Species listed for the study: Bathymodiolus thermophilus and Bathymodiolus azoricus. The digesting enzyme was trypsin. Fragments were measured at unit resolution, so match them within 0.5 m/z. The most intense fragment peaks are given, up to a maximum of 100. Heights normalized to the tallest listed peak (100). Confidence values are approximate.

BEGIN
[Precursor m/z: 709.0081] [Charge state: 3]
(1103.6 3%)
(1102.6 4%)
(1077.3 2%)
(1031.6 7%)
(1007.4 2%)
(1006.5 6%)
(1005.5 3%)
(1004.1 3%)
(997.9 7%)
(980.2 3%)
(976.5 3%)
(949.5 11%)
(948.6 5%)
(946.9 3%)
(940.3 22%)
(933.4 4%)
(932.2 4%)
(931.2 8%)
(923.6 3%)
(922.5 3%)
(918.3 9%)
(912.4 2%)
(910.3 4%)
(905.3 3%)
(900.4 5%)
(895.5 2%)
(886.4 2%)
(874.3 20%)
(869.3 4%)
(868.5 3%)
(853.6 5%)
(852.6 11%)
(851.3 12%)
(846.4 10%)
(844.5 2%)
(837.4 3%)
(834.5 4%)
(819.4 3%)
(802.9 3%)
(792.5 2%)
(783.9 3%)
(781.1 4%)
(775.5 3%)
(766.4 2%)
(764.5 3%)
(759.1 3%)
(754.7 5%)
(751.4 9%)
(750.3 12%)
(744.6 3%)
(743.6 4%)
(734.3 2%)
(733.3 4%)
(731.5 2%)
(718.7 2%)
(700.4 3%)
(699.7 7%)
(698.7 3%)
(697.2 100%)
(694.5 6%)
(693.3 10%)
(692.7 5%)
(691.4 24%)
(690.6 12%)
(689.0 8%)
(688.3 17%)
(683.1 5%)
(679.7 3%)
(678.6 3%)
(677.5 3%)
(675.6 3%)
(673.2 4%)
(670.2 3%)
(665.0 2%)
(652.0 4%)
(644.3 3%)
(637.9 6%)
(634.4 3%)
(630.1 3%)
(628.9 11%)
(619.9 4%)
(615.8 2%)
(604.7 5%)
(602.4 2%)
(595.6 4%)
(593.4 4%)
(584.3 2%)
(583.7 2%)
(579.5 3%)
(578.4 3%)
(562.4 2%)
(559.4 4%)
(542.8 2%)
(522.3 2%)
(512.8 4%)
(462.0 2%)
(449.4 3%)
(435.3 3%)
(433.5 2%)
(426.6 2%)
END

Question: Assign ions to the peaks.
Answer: 522.3 -> y5+; 693.3 -> y7+ +NG; 750.3 -> y8+ +G; 851.3 -> y9+ +T; 922.5 -> y10+ +A; 559.4 -> b6+; 819.4 -> b8+ +ME; 918.3 -> b9+ +V; 1031.6 -> b10+ +I; 1102.6 -> b11+ +A; 688.3 -> b14++ +TAT; 846.4 -> b18++; 628.9 -> b13-H2O++; 940.3 -> y20-H2O++ or y20-NH3++; 1103.6 -> b11+ iso1

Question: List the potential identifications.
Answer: IDSSGVMEVIATATGNGSSSNK
ID confidence: 99%
Other contenders: nothing close

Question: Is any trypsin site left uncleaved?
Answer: No missed cleavages.

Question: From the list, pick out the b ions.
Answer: b6, b8, b9, b10, b11, b14 and b18.

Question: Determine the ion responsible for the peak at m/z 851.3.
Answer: Peak at m/z 851.3, assigned y9+: the last 9 residues (TGNGSSSNK), charge 1+.

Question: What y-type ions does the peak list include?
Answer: y5, y7, y8, y9 and y10.